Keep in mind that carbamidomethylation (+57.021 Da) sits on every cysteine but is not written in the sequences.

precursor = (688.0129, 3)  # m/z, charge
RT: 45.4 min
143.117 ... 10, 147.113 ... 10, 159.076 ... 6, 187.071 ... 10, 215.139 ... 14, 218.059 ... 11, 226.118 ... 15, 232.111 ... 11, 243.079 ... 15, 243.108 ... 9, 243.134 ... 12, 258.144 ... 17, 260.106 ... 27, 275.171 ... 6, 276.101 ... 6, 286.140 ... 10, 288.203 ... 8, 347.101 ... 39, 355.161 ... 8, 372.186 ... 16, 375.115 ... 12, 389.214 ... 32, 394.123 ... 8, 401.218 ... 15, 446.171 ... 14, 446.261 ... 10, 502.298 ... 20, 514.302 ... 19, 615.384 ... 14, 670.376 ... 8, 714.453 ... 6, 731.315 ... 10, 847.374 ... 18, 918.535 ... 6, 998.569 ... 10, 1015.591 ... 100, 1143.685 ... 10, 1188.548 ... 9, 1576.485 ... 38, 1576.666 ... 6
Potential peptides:
1. VCGEVSDGDKPGFVIINQK	very strong
Modifications: only the fixed ones
Formula: C89H144N24O30S
Mass error: -1.6 ppm
Cleavages seen: 11 of 18
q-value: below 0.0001
Species: Schistosoma mansoni
Order not fixed by the main ion series: V1-C2, G3-E4, V5-D9, G12-F13
Assigned peaks:
147.113  y1+
159.076  int(GE-CO)
187.071  int(GE)
218.059  int(CG)
232.111  a2+
243.108  int(NQ)
258.144  y2-NH3+
260.106  b2+
275.171  y2+
286.140  int(GEV)
347.101  int(CGE)
372.186  y3-NH3+
375.115  int(SDGD)
389.214  y3+
401.218  int(PGFV)
446.171  b4+
502.298  y4+
514.302  int(PGFVI)
615.384  y5+
714.453  y6+
918.535  y8+
998.569  y9-NH3+
1015.591  y9+
1143.685  y10+

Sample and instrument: Organism of origin: Schistosoma mansoni. Digestion was done with trypsin. Analysis was carried out on Q Exactive HF.